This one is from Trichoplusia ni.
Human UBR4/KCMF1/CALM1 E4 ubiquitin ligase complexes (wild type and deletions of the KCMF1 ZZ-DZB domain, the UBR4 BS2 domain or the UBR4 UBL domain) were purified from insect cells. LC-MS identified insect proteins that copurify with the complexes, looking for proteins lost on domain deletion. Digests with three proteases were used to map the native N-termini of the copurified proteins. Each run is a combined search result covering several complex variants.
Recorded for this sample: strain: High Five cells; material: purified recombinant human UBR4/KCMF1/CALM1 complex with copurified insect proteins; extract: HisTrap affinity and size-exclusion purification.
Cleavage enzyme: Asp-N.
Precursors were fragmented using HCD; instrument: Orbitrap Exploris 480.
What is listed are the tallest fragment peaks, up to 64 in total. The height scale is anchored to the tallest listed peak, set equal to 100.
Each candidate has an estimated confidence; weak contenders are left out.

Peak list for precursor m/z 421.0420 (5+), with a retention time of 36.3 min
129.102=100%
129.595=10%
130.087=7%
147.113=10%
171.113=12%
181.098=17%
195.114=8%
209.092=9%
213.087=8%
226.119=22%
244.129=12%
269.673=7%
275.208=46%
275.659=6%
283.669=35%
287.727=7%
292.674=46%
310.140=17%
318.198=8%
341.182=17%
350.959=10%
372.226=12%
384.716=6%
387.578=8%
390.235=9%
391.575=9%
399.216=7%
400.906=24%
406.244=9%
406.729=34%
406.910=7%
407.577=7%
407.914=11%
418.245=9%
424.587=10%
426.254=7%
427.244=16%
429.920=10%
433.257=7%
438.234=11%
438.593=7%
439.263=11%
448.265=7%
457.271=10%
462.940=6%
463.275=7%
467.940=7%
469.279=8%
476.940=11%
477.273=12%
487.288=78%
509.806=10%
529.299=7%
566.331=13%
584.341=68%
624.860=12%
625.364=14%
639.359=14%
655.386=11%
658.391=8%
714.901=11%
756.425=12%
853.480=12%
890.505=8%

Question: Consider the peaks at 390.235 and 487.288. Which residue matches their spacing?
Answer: Measured gap 97.053 versus residue mass 97.053: a match to proline (P).

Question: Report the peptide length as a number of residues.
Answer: 20 amino acid residues.

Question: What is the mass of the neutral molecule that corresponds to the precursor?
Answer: (m/z − 1.00728) × 5 = 2100.174 Da.

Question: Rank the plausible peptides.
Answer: DKKPPPGAVKVMPTAPPDKK, confident, 99%

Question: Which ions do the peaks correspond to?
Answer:
- y1+ +K, 147.113
- y2+ +K, 275.208
- y3+ +D, 390.235
- y4+ +P, 487.288
- y5+ +P, 584.341
- y5++, 292.674
- y7+ +TA, 756.425
- y8+ +P, 853.480
- y8++, 427.244
- b2+ +DK, 244.129
- b3+ +K, 372.226
- b4+ +P, 469.279
- b5+ +P, 566.331
- b5++, 283.669
- b9+, 890.505
- b10++ +K, 509.806
- b12++ +VM, 624.860
- y1-H2O+, 129.102
- y1-NH3+, 130.087
- y2-NH3++, 129.595
- b2-H2O+, 226.119
- b14-H2O++, 714.901
- int AV, 171.113
- int PP, 195.114
- int PD, 213.087
- int PPD, 310.140
- int PDK, 341.182
- int PPDK, 438.234
- b12++ isotope, 625.364

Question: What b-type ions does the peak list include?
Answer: b2, b3, b4, b5, b9, b10 and b12.

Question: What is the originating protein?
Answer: Protein 4.1 homolog isoform X1 (LOC113494423, A0A7E5VJS5), residues 401 to 420.

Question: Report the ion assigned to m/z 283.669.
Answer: The peak at m/z 283.669 is the ion b5++, which here means the first 5 residues (DKKPP), charge 2+.

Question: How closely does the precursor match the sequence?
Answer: With a calculated m/z of 421.0426, the error comes to -1.4 ppm.